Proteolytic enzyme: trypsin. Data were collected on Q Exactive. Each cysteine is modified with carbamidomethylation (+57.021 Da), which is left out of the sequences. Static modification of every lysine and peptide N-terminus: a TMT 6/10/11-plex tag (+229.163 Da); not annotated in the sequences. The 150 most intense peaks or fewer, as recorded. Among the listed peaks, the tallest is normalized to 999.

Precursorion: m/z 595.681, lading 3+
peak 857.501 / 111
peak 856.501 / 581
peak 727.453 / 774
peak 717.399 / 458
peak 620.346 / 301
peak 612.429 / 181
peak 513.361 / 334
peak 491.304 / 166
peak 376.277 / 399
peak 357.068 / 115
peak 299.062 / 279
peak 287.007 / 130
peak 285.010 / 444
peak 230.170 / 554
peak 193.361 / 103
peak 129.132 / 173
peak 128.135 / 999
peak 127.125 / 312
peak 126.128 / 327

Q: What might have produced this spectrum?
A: IGLVDELVPEDK
Assignment confidence: 0.99

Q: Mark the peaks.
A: 126.128 is reporter ion, 127.125 is reporter ion, 128.135 is reporter ion, 129.132 is reporter ion, 230.170 is whole tag, 376.277 is y1, 491.304 is y2, 513.361 is b3, 612.429 is b4, 620.346 is y3, 717.399 is y4, 727.453 is b5, 856.501 is b6, 857.501 is b6 13C